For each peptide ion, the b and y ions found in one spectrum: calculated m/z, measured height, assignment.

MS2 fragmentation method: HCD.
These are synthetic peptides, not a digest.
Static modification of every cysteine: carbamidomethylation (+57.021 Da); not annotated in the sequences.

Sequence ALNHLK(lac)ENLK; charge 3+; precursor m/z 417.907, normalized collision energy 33
147.113 <100%> y1+
185.128 <9%> b2+
260.197 <40%> y2+
374.240 <20%> y3+
408.745 <6%> y6++
477.274 <43%> y7++
503.282 <18%> y4+
534.296 <14%> y8++
590.838 <6%> y9++
703.398 <42%> y5+
816.483 <43%> y6+
953.541 <10%> y7+

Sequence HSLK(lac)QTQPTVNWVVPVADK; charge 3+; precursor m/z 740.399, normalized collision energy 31
147.113 <15%> y1+
225.098 <10%> b2+
262.140 <13%> y2+
269.653 <1%> b4++
314.687 <2%> y6++
333.177 <16%> y3+
333.682 <8%> b5++
338.182 <12%> b3+
384.206 <37%> b6++
432.245 <7%> y4+
457.261 <1%> y8++
496.762 <2%> b8++
529.298 <100%> y5+
538.298 <41%> b4+
547.285 <6%> b9++
563.816 <1%> y10++
596.820 <2%> b10++
614.340 <1%> y11++
628.366 <36%> y6+
653.841 <5%> b11++
662.867 <12%> y12++
666.357 <16%> b5+
727.435 <26%> y7+
746.881 <13%> b12++
767.405 <10%> b6+
777.420 <1%> y14++
894.476 <1%> b15++
895.463 <51%> b7+
913.514 <8%> y8+
979.528 <2%> b17++
992.516 <1%> b8+
1027.557 <26%> y9+
1041.565 <1%> y18++
1093.564 <1%> b9+
1126.625 <10%> y10+
1227.673 <3%> y11+
1306.675 <8%> b11+
1324.726 <10%> y12+
1690.891 <1%> b14+

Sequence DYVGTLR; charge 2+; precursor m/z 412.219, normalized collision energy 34
175.119 <35%> y1+
279.098 <24%> b2+
288.203 <7%> y2+
389.251 <6%> y3+
446.272 <100%> y4+
545.341 <94%> y5+
708.404 <1%> y6+

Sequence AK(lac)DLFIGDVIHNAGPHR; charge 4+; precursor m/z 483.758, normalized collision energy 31
175.119 <29%> y1+
233.630 <1%> y4++
263.469 <2%> y7+++
301.163 <1%> y8+++
312.178 <4%> y2+
326.170 <4%> y6++
334.186 <4%> y9+++
372.528 <1%> y10+++
387.187 <53%> b3+
391.535 <5%> y11+++
394.699 <45%> y7++
409.226 <10%> b7++
409.231 <10%> y3+
429.230 <9%> y12+++
451.241 <27%> y8++
466.252 <31%> y4+
478.253 <1%> y13+++
500.271 <38%> b4+
500.775 <19%> y9++
537.289 <17%> y5+
558.289 <17%> y10++
586.800 <100%> y11++
620.995 <1%> y16+++
643.342 <25%> y12++
647.340 <33%> b5+
651.332 <36%> y6+
716.876 <5%> y13++
760.424 <2%> b6+
788.391 <43%> y7+
901.475 <6%> y8+
1000.544 <2%> y9+
1115.570 <1%> y10+
1172.592 <3%> y11+

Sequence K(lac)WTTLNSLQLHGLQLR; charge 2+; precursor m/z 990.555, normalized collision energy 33
175.119 <48%> y1+
288.203 <56%> y2+
387.203 <56%> b2+
416.262 <13%> y3+
488.250 <29%> b3+
529.346 <12%> y4+
586.367 <56%> y5+
723.426 <50%> y6+
836.510 <39%> y7+
903.457 <16%> b7+
964.569 <48%> y8+
1077.653 <45%> y9+
1164.685 <45%> y10+
1278.728 <100%> y11+
1391.812 <52%> y12+
1492.859 <38%> y13+
1593.907 <62%> y14+

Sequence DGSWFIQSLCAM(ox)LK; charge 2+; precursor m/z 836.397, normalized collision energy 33
147.113 <83%> y1+
173.056 <22%> b2+
260.088 <67%> b3+
260.197 <23%> y2+
407.232 <56%> y3+
419.712 <10%> y7++
446.167 <51%> b4+
478.269 <58%> y4+
593.235 <56%> b5+
706.320 <10%> b6+
751.384 <22%> y6+
1034.494 <100%> b9+

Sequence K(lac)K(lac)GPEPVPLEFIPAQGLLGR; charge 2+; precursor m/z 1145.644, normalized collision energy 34
175.119 <15%> y1+
232.140 <4%> y2+
401.239 <19%> b2+
458.261 <15%> b3+
458.309 <2%> y4+
515.330 <3%> y5+
684.356 <8%> b5+
705.909 <2%> y13++
714.426 <2%> y7+
811.478 <60%> y8+
880.477 <10%> b7+
924.562 <7%> y9+
1071.631 <16%> y10+
1090.614 <3%> b9+
1200.674 <10%> y11+
1313.758 <4%> y12+
1410.810 <100%> y13+
1509.879 <4%> y14+
1606.932 <39%> y15+
1833.027 <5%> y17+
1890.048 <11%> y18+

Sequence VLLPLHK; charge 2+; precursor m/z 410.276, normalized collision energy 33
147.113 <13%> y1+
213.160 <73%> b2+
247.658 <8%> y4++
284.172 <82%> y2+
397.256 <15%> y3+
494.309 <100%> y4+
607.393 <55%> y5+
720.477 <14%> y6+

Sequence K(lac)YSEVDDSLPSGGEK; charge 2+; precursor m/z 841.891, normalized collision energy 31
147.113 <6%> y1+
276.155 <2%> y2+
333.177 <5%> y3+
364.187 <35%> b2+
390.198 <9%> y4+
451.219 <26%> b3+
477.230 <9%> y5+
498.711 <1%> b8++
552.264 <2%> y11++
574.283 <100%> y6+
580.261 <10%> b4+
679.330 <3%> b5+
687.367 <7%> y7+
704.317 <1%> b13++
774.399 <11%> y8+
794.357 <1%> b6+
889.426 <14%> y9+
996.416 <2%> b8+
1004.453 <26%> y10+
1103.521 <13%> y11+
1109.500 <1%> b9+
1232.564 <9%> y12+
1293.584 <1%> b11+
1319.596 <32%> y13+
1482.659 <6%> y14+

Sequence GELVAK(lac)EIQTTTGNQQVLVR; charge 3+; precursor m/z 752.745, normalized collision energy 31
175.119 <100%> y1+
187.071 <37%> b2+
274.187 <24%> y2+
300.155 <75%> b3+
387.271 <43%> y3+
399.224 <16%> b4+
428.754 <4%> y7++
470.261 <21%> b5+
486.340 <16%> y4+
507.788 <2%> y9++
558.312 <3%> y10++
571.309 <7%> b10++
608.836 <2%> y11++
614.398 <29%> y5+
670.377 <10%> b6+
672.356 <2%> b12++
742.457 <22%> y6+
793.928 <2%> y14++
799.420 <26%> b7+
856.500 <18%> y7+
912.504 <7%> b8+
913.521 <55%> y8+
935.481 <4%> b17++
1014.569 <47%> y9+
1115.617 <22%> y10+
1216.664 <13%> y11+
1343.705 <1%> b12+
1344.723 <4%> y12+
1400.727 <2%> b13+
1457.807 <4%> y13+
1586.850 <1%> y14+

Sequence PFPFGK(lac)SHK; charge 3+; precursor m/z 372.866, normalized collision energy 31
142.589 <1%> y2++
147.113 <51%> y1+
186.106 <4%> y3++
245.128 <55%> b2+
284.172 <16%> y2+
286.164 <12%> y4++
314.674 <5%> y5++
342.181 <6%> b3+
371.204 <18%> y3+
388.208 <15%> y6++
417.213 <1%> b7++
436.735 <100%> y7++
485.743 <1%> b8++
489.250 <3%> b4+
510.269 <21%> y8++
546.271 <1%> b5+
571.320 <8%> y4+
628.341 <56%> y5+
775.410 <50%> y6+
872.462 <5%> y7+